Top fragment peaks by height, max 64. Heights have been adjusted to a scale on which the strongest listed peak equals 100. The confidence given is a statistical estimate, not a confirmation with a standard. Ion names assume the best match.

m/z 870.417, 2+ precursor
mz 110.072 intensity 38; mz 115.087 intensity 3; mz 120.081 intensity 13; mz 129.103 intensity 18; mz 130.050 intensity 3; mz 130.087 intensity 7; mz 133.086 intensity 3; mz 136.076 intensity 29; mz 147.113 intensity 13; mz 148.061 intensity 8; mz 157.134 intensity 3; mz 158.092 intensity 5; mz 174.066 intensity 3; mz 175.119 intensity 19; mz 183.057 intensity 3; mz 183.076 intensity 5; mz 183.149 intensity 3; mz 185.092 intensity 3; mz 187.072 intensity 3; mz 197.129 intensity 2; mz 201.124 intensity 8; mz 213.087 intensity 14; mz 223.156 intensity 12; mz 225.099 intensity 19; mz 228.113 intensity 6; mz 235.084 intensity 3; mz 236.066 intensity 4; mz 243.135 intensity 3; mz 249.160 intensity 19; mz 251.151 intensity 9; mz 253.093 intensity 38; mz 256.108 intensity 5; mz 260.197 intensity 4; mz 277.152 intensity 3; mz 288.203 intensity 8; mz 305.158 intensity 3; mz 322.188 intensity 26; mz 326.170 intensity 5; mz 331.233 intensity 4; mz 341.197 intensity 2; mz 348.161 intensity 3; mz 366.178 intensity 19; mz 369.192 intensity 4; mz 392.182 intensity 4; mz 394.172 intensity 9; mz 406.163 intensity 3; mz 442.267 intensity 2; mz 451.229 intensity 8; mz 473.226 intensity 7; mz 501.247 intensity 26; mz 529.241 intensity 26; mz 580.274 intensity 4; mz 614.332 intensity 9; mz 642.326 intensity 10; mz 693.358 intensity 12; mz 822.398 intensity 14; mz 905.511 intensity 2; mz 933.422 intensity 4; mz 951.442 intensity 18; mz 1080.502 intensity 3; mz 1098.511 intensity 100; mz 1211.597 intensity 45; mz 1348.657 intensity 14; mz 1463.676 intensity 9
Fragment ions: 110.072 immonium H, 120.081 immonium F, 136.076 immonium Y, 158.092 y_1-NH3, 175.119 y_1, 223.156 int HI-CO, 225.099 int DH-CO, 243.135 int EL, 249.160 a_2, 251.151 int HI, 253.093 int DH, 277.152 b_2, 305.158 y_2-NH3, 322.188 y_2, 366.178 int IDH, 392.182 b_3, 406.163 int FEE, 451.229 y_3, 501.247 a_4, 529.241 b_4, 580.274 y_4, 614.332 a_5, 642.326 b_5, 693.358 y_5, 822.398 y_6, 951.442 y_7, 1080.502 y_8-H2O, 1098.511 y_8, 1211.597 y_9, 1348.657 y_10, 1463.676 y_11
Shortlist:
* YIDHIFEELEEFR (high, 99%)
Modifications: none; Chemical formula: C81H114N18O25; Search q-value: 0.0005; Neutral mass: 1738.819 Da; Residues whose order the peaks leave open: Y1-I2

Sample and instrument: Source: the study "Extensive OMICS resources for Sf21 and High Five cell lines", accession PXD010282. The study's record names Spodoptera frugiperda and Trichoplusia ni. Recorded for this sample: strain: Sf21; material: cells; extract: tryptic peptides, high pH reversed-phase prefractionated; method: MaxQuant Andromeda peak list, HCD FTMS. Proteolysis: trypsin. Where isotope peaks gave a fragment's charge, it was converted to its singly charged m/z.